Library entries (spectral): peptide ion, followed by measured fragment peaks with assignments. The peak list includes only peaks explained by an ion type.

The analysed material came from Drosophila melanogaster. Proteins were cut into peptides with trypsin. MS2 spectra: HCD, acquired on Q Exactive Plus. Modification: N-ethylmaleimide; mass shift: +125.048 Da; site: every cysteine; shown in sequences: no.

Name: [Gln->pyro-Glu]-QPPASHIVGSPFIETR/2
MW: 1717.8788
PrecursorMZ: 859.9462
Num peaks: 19
120.081 31 immonium F
175.119 62 y1
276.167 37 y2
405.210 16 y3
573.280 13 a6
583.263 20 b6-H2O
601.273 63 b6
628.345 31 y11(2+)
686.362 29 a7
714.357 65 b7
755.906 17 y14(2+)
762.417 36 y6
813.427 57 b8
850.949 14 p-H2O(2+)
870.450 13 b9
906.468 97 y8
1005.537 100 y9
1118.622 47 y10
1255.687 19 y11
Certainty: near certain

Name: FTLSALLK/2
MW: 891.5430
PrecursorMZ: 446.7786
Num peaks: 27
74.061 1 immonium T
84.081 2 immonium K-NH3
86.097 38 immonium L/I
120.081 100 immonium F
129.102 11 y1-H2O
130.086 3 y1-NH3
147.113 7 y1
187.144 4 internal TL-CO
201.124 1 internal LS
215.140 1 internal TL
221.129 40 a2
231.113 7 b2-H2O
242.187 2 y2-H2O
249.124 17 b2
254.150 3 internal LSA-H2O
260.197 9 y2
272.158 6 internal LSA
344.197 2 b3-H2O
373.246 1 y7(2+)
373.281 3 y3
385.244 7 internal LSAL
437.775 3 p-H2O(2+)
444.319 3 y4
531.351 16 y5
626.424 1 y6-H2O
644.434 40 y6
745.482 20 y7
Certainty: near certain

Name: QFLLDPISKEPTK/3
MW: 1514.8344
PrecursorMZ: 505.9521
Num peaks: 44
120.081 100 immonium F
129.103 11 y1-H2O
130.087 7 y1-NH3
147.113 14 y1
183.113 2 internal IS-H2O
183.149 10 internal PI-CO
199.181 6 internal LL-CO
201.123 3 internal IS
211.145 4 internal PI
213.087 2 internal DP
227.175 2 internal LL
229.118 3 y4-NH3(2+)
233.165 3 internal FL-CO
248.139 4 a2
258.124 3 b2-H2O
259.108 2 b2-NH3
261.160 2 internal FL
276.134 2 b2
298.176 2 internal PIS
326.170 1 internal LDP
342.202 3 internal LLD
345.195 2 y6(2+)
345.213 11 y3
371.208 3 b3-H2O
372.191 6 b3-NH3
389.218 2 b3
441.258 5 y8-H2O(2+)
450.264 50 y8(2+)
456.245 3 y4-H2O
474.254 2 y4
484.292 3 b4-H2O
499.949 7 p-H2O(3+)
507.778 16 y9(2+)
555.316 2 y10-H2O(2+)
564.320 9 y10(2+)
599.319 21 b5-H2O
602.351 7 y5
620.859 7 y11(2+)
671.373 2 y6-H2O
689.383 25 y6
696.373 5 b6-H2O
802.467 4 y7
899.520 9 y8
1014.545 4 y9
Certainty: near certain